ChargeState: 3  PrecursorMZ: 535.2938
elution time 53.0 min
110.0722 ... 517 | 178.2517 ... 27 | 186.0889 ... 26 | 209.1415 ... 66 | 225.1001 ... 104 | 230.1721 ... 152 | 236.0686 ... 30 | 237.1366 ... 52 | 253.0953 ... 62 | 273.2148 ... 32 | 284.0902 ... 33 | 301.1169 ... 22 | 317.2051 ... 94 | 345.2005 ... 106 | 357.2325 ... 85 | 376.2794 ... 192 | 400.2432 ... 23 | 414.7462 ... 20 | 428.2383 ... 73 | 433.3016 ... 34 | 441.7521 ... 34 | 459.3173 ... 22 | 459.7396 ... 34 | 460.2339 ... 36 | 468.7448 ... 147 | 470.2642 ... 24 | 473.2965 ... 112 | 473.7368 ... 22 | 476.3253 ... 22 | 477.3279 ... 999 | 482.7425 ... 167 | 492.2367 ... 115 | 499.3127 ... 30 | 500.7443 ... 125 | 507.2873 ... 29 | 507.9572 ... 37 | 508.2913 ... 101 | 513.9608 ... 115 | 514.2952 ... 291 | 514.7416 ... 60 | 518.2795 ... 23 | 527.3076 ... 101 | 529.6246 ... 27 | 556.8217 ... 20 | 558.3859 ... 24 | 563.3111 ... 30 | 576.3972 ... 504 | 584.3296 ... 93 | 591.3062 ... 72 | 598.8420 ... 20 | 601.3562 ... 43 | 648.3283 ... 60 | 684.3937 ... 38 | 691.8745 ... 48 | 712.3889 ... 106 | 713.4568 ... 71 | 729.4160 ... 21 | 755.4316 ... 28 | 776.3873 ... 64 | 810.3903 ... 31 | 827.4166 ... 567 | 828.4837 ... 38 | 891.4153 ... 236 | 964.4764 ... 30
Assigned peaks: 477.3279: y2; 827.4166: b6-CH4SO; 110.0722: immonium H; 576.3972: y3; 891.4153: b6; 376.2794: y1; 230.1721: tag ion; 492.2367: b2; 513.9608: prec-CH4SO(3+); 712.3889: b5-CH4SO; 345.2005: b1; 225.1001: internal DH-CO; 527.3076: b3-CH4SO; 317.2051: a1; 584.3296: b4-CH4SO; 357.2325: y4(2+); 428.2383: b2-CH4SO; 591.3062: b3; 713.4568: y4; 209.1415: internal HV-CO; 776.3873: b5; 253.0953: internal DH; 514.7416: b7(2+); 648.3283: b4; 237.1366: internal HV; 828.4837: y5; 964.4764: b7-CH4SO; 563.3111: a3; 507.2873: y7(2+); 186.0889: internal GQ; 470.2642: y6-NH3(2+); 558.3859: y3-H2O; 301.1169: internal GQD; 459.3173: y2-H2O; 414.7462: y5(2+); 556.8217: y8(2+)
Sequences that fit:
* [TMT6plex]-DM[Oxidation]VGQDHVTK[TMT6plex] (99%)
Modifications: a TMT 6/10/11-plex tag on the N-terminus, oxidation on M2 and a TMT 6/10/11-plex tag on K10 | Calculated monoisotopic mass: 1602.8441 Da | Matched intensity: 75% | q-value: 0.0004 | Residues whose order the peaks leave open: none

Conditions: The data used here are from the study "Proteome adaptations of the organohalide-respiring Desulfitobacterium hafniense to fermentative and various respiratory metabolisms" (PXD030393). Source species: Desulfitobacterium hafniense DCB-2. Experimental condition: strain: DCB-2; material: cells; extract: OFF-Gel peptide fraction; fraction: 04. Proteins were proteolysed with trypsin. Spectra from Orbitrap Fusion Lumos, fragmentation method HCD.